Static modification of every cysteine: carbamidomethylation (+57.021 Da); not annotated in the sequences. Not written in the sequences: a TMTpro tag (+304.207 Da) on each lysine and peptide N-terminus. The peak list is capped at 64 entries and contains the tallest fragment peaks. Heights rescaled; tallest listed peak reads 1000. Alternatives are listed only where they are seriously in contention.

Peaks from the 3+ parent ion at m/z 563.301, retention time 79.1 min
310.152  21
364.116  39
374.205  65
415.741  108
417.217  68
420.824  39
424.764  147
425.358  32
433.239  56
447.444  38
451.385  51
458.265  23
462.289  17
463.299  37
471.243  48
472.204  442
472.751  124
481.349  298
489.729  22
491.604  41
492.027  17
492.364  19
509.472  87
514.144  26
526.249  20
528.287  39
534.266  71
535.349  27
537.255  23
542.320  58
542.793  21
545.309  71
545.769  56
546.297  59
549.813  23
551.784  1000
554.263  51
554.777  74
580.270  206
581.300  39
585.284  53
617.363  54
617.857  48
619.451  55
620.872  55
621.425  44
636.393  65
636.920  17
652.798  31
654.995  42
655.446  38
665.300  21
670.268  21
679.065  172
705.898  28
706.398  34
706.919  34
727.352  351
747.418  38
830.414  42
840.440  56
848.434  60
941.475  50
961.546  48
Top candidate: QWQTLFYNQR [very strong]
Elemental formula: C72[13C]7H115N19[15N]2O20
Bonds covered: 5 of 9
Source protein: Acetolactate synthase (KY5_5671, A0A291QG58)
Taxon: Streptomyces formicae
Order taken from the database: Q1-Q3, N8-R10
Peaks accounted for: 417.217 y3; 471.243 y7^2; 526.249 y8-H2O^2; 580.270 y4; 727.352 y5; 747.418 b3; 830.414 b4-H2O; 840.440 y6; 848.434 b4; 941.475 y7; 961.546 b5

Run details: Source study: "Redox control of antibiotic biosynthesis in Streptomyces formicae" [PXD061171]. Biological source: Streptomyces formicae. The sample: material: whole-cell biomass; medium: SFM agar; time: 5 days growth. Enzymatic digestion was performed using trypsin. MS instrument: Orbitrap Eclipse | fragmentation: CID.